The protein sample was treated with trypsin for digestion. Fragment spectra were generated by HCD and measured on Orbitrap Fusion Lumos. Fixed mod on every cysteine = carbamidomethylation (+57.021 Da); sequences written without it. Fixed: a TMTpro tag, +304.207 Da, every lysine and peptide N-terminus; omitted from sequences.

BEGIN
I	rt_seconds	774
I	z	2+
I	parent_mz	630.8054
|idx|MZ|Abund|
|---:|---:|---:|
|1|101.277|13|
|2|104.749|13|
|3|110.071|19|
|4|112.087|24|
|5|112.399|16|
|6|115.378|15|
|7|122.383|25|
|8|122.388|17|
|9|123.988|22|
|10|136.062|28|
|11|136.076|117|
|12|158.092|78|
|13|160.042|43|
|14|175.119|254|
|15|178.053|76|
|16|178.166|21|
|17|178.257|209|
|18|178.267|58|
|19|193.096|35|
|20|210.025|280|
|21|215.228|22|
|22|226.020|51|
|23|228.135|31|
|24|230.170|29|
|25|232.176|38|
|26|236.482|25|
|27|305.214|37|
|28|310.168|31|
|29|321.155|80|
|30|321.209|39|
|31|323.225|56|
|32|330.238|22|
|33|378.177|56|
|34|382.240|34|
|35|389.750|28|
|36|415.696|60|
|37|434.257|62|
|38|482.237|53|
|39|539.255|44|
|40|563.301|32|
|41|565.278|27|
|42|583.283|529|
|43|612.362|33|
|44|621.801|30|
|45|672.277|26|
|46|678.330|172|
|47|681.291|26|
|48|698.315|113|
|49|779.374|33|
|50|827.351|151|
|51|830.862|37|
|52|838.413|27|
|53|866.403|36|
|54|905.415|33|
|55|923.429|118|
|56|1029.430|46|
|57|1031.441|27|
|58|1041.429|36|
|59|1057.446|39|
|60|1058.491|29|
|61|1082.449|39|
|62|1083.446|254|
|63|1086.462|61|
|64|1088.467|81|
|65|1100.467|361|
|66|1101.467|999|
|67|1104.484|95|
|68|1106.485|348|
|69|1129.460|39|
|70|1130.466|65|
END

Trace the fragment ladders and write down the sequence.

A neutral mass of 1259.596 Da follows from the precursor at m/z 630.8054 with charge 2+.

Take water plus a proton (19.018) as the start and read the y series from the C-terminus:
y1 175.119: +156.101 = R
y(n) 482.237: +307.118 = a gap (could be C(+57.02) + F, in either order)
y(n) 583.283: +101.046 = T
y(n) 698.315: +115.032 = D
y(n) 827.351: +129.036 = E
Last y ion to MH+: 433.25 = E with the terminal +304.21

b ladder from the N-terminus, baseline proton = 1.007:
b1 434.257: +433.250 = E with the terminal +304.21
b2 563.301: +129.044 = E
b3 678.330: +115.029 = D
b4 779.374: +101.044 = T
b5 866.403: +87.029 = S
b6 923.429: +57.026 = G
Going from the last b ion to the whole peptide (MH+ minus water): 319.16 = a gap (could be R + Y, in either order)

Between the cleavages of b 923.429 and y 175.119, by the precursor mass: 163.06 = Y

Result: EEDTSGYR, 1259.595 Da (calculated).

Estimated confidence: 0.99
Assigned peaks: 175.119 [y1], 482.237 [y4], 583.283 [y5], 698.315 [y6], 827.351 [y7], 434.257 [b1], 563.301 [b2], 678.330 [b3], 779.374 [b4], 866.403 [b5], 923.429 [b6], 158.092 [y1-NH3], 321.155 [y2-NH3], 378.177 [y3-NH3], 565.278 [y5-H2O], 681.291 [y6-NH3], 905.415 [b6-H2O], 838.413 [a5], 621.801 [precursor-H2O++], 112.087 [imm. R-NH3], 136.076 [imm. Y], 305.214 [tag ion]